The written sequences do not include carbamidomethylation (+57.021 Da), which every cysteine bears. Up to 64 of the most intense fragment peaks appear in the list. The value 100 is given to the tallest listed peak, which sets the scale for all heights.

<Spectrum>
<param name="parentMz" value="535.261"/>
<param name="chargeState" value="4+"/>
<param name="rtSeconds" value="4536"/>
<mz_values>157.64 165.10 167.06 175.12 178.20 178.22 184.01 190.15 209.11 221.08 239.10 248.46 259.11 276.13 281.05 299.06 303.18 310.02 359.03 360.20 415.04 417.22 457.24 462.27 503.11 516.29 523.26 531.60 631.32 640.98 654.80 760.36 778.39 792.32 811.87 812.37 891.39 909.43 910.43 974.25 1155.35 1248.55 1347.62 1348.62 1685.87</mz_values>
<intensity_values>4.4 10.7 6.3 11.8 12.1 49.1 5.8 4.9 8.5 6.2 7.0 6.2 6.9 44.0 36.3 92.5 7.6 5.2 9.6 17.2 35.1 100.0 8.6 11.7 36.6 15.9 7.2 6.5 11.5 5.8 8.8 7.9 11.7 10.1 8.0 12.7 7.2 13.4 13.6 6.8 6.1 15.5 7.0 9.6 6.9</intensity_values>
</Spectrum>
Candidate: FQVDK(+114.04)VNFHMFDVGGQR 99%
Chemical formula: C95H140N28O27S | Intensity explained: 41% | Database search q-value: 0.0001 | Residues the ladder does not order: F1-Q2, V3-H9
Assigned peaks: y1 175.12, y4++ 209.11, b2-NH3 259.11, b2 276.13, y2 303.18, y3 360.20, y4 417.22, int VDK(+114.04) 457.24, y5 516.29, y6 631.32, y7-H2O 760.36, y7 778.39, b12++ 811.87, b12++ M+1 812.37, y8 909.43, y8 M+1 910.43

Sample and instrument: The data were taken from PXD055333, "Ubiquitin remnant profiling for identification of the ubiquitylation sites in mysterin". The sample material stems from Homo sapiens. Sample details: strain: HEK293T; material: cells; extract: K-ε-GG ubiquitin remnant peptide enrichment. For digestion, trypsin was used. Data were collected with HCD fragmentation on Orbitrap Fusion Lumos.